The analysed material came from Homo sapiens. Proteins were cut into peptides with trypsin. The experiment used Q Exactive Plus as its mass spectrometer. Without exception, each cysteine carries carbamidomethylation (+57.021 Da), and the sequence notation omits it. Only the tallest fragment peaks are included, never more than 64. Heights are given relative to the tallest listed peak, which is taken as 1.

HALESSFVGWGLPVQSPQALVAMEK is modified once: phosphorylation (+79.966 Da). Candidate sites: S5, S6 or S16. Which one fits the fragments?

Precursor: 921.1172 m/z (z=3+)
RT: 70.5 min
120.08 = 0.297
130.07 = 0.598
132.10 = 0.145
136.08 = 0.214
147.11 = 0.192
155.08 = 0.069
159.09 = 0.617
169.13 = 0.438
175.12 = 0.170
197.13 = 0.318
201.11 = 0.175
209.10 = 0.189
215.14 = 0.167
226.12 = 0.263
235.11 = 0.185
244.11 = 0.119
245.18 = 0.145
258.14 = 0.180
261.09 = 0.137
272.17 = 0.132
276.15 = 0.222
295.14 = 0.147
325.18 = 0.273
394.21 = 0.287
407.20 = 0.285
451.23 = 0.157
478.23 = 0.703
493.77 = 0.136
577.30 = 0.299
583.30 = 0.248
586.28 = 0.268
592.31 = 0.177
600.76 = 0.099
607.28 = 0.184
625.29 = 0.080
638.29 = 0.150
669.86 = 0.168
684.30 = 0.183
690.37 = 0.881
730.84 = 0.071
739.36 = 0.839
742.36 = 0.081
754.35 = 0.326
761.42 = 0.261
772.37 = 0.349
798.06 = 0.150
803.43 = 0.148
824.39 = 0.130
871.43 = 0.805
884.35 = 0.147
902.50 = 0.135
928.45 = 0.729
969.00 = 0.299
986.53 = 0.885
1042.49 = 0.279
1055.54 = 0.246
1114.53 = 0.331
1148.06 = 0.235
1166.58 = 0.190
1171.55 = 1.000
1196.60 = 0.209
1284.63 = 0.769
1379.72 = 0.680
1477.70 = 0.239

S16 is the site: HALESSFVGWGLPVQS[Phospho]PQALVAMEK. The modification must be on S16, not on S6, to fit y(13)++ at 739.36, b(8) at 871.43 and b(11) at 1171.55. y(13)++ at 739.36, b(8) at 871.43 and b(11) at 1171.55: consistent with S16, not with S5.

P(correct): 0.99
What each peak is: 120.08 immonium F, 130.07 y(2)-NH3++, 147.11 y(1), 159.09 immonium W, 169.13 int. PV-CO, 197.13 int. PV, 209.10 b(2), 226.12 b(4)++, 235.11 int. SF, 244.11 int. GW, 258.14 y(2)-H2O, 261.09 int. ME, 276.15 y(2), 325.18 int. PVQ, 407.20 y(3), 451.23 b(4), 478.23 y(4), 493.77 y(9)++, 577.30 y(5), 586.28 b(11)++, 592.31 y(11)-H3PO4++, 607.28 b(6)-H2O, 625.29 b(6), 730.84 y(13)-NH3++, 739.36 y(13)++, 754.35 b(7)-H2O, 761.42 y(7), 772.37 b(7), 871.43 b(8), 928.45 b(9), 986.53 y(9), 1055.54 y(10)-H3PO4, 1114.53 b(10), 1171.55 b(11), 1284.63 b(12), 1379.72 y(13)-H3PO4, 1477.70 y(13)